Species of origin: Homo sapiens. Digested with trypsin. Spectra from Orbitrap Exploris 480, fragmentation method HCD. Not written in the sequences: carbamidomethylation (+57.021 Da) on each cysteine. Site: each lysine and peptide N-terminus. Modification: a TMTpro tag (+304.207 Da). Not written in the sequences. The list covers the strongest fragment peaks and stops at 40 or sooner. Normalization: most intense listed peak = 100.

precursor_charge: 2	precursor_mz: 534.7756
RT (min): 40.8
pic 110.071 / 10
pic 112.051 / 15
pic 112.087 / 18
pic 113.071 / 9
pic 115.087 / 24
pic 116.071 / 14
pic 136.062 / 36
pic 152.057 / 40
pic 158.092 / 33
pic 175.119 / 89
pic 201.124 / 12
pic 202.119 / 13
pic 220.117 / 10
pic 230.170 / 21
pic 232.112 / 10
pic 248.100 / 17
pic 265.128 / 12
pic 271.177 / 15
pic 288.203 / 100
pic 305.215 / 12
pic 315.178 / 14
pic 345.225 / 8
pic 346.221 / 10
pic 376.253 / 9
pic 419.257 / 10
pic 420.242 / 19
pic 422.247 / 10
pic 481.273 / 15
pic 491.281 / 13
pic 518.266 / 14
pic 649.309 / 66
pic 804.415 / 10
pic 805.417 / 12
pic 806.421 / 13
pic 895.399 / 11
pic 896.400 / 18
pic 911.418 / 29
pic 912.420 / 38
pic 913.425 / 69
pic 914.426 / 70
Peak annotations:
175.12  y1
649.31  y6
158.09  y1-NH3
420.24  b1
112.09  immonium R-NH3
491.28  b2
305.22  tag ion
Sequences that fit:
- DAMGNTR [high]
Mods: only the fixed ones
Precursor mass error: +1.1 ppm
Explained intensity: 26%
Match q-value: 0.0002
Protein's organism: Homo sapiens
Order not fixed by the main ion series: M3-T6